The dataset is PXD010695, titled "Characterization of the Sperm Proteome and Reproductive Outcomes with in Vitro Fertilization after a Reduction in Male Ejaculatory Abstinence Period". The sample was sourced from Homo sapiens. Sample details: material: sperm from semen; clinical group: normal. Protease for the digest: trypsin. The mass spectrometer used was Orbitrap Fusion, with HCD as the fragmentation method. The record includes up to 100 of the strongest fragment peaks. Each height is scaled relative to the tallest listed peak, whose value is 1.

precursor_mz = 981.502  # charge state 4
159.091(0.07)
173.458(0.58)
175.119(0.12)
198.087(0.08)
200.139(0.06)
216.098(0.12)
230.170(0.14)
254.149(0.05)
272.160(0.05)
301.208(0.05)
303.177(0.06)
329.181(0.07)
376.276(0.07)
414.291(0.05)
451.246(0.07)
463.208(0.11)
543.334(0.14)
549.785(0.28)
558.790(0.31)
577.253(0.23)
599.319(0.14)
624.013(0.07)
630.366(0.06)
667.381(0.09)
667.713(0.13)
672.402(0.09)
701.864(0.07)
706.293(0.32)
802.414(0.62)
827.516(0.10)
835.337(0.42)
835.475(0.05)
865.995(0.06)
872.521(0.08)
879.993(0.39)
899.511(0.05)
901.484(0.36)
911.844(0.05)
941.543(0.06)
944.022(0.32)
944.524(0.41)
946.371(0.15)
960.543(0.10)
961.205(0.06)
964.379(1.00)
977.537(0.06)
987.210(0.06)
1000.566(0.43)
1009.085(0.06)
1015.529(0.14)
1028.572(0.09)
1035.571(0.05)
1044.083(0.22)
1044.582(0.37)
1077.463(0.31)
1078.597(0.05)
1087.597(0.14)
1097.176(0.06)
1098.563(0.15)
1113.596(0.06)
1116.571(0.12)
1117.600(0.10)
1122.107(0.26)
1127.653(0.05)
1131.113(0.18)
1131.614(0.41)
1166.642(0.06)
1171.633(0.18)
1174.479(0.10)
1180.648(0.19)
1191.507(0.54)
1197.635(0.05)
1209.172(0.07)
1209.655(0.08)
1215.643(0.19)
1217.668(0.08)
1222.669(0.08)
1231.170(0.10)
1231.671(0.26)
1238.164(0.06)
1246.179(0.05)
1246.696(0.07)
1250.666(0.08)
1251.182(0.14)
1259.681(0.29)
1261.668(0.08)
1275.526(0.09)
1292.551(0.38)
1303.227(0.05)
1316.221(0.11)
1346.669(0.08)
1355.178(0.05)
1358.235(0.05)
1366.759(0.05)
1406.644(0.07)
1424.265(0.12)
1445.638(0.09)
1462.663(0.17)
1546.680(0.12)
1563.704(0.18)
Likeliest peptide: (tmt)-ALESGDVNTVWK(tmt)QLSSSVTGLTNIEEENC(cam)QR
ID confidence: 99%
Alternative assignments: none
Calculated mass: 3921.9784 Da
Intensity explained: 73%
Taxon: Homo sapiens
Observed mass: 3921.979 Da
Explained peaks: 159.091 imm W, 175.119 y1, 198.087 NT-H2O internal, 216.098 NT internal, 230.170 whole tag, 254.149 TGL-H2O internal, 272.160 TGL internal, 301.208 b1, 303.177 y2, 329.181 QLS internal, 414.291 b2, 463.208 y3, 543.334 b3, 577.253 y4, 630.366 b4, 672.402 WK(tmt)Q internal, 706.293 y5, 802.414 b6, 835.337 y6, 879.993 b12^2, 901.484 b7, 944.022 b13^2, 944.524 b13^2 iso1, 946.371 y7-H2O, 964.379 y7, 1000.566 b14^2, 1015.529 b8, 1035.571 b15-NH3^2, 1044.083 b15^2, 1044.582 b15^2 iso1, 1077.463 y8, 1078.597 b16-H2O^2, 1087.597 b16^2, 1116.571 b9, 1122.107 b17-H2O^2, 1131.113 b17^2, 1131.614 b17^2 iso1, 1171.633 b18-H2O^2, 1174.479 y9-NH3, 1180.648 b18^2, 1191.507 y9, 1197.635 b10-H2O, 1215.643 b10, 1222.669 b19-NH3^2, 1231.170 b19^2, 1231.671 b19^2 iso1, 1250.666 b20-H2O^2, 1259.681 b20^2, 1275.526 y10-NH3, 1292.551 y10, 1316.221 b21^2, 1358.235 b22-NH3^2, 1366.759 b22^2, 1445.638 y12-NH3, 1462.663 y12, 1546.680 y13-NH3, 1563.704 y13